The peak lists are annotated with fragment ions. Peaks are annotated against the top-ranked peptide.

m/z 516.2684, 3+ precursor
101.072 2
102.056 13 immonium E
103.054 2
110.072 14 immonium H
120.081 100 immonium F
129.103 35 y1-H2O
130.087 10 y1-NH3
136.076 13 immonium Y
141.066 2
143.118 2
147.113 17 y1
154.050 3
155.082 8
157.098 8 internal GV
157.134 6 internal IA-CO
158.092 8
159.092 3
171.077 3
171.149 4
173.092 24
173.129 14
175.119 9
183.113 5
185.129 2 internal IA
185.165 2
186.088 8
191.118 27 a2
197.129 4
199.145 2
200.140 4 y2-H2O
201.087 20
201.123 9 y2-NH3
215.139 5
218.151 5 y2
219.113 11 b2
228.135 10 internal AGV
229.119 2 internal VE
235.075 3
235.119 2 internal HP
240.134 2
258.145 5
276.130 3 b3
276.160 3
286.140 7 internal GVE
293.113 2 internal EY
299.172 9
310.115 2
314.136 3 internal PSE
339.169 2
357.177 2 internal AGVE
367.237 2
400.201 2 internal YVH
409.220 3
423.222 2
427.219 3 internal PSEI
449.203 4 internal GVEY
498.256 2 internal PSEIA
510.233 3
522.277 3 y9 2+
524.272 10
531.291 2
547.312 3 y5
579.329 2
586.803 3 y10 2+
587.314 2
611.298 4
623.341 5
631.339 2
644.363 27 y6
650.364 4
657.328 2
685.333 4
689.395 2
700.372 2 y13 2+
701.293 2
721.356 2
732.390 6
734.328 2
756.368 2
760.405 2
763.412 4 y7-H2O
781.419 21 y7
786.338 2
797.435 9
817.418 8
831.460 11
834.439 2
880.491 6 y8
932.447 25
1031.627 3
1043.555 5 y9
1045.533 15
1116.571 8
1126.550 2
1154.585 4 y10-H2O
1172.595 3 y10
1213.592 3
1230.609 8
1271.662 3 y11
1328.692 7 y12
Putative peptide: FAGVEYVHPSEIAK
Assignment confidence: 99%
Modified residues: none
Monoisotopic mass: 1545.7827 Da
Mass error: +0.4 ppm
Taxon: Trypanosoma brucei
Measured neutral mass: 1545.783 Da

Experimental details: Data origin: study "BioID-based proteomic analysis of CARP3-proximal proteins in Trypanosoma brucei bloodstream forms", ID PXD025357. This one is from Trypanosoma brucei. Conditions of this sample: material: cells; time: bloodstream form. enzyme=trypsin. Instrument for these spectra: Q Exactive. The software merged each recognised isotope cluster into one peak at charge 1.